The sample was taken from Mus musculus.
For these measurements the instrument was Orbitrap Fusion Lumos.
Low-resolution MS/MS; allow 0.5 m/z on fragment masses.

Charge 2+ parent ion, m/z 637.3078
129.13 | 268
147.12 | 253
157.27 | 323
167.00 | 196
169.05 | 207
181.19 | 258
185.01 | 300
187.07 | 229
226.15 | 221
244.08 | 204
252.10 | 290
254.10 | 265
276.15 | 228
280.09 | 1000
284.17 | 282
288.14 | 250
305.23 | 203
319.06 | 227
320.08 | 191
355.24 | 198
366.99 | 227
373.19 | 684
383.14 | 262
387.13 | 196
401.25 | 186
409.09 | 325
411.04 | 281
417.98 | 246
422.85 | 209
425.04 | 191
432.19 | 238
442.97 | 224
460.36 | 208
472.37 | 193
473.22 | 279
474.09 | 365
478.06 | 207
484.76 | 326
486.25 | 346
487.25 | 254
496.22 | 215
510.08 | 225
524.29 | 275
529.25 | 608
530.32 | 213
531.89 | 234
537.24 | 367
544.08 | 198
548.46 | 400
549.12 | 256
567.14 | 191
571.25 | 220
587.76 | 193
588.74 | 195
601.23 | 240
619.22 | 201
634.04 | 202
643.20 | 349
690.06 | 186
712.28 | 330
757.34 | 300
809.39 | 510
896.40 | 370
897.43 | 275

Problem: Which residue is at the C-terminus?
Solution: K (lysine).

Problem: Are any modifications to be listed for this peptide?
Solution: Yes, this peptide carries phosphorylation on T1.

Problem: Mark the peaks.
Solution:
147.12	y1
276.15	y2
373.19	y3
486.25	y4
712.28	y6
809.39	y7
896.40	y8
280.09	b3-98
544.08	b5-18

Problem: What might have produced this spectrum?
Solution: T[+79.9663]PVSPPELPEK, almost certain, 99%

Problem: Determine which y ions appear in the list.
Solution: y1, y2, y3, y4, y6, y7 and y8.

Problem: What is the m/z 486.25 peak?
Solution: The peak at m/z 486.25 belongs to y4, i.e. the last 4 residues (LPEK), charge 1+.

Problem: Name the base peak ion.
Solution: At m/z 280.09 the ion is b3-98, which denotes the first 3 residues (TPV), charge 1+ after loss of phosphoric acid.

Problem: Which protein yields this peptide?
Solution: EEF1A lysine methyltransferase 4 (Eef1akmt4, P0DPE0), residues 6 to 16 (shared; other genes: 1).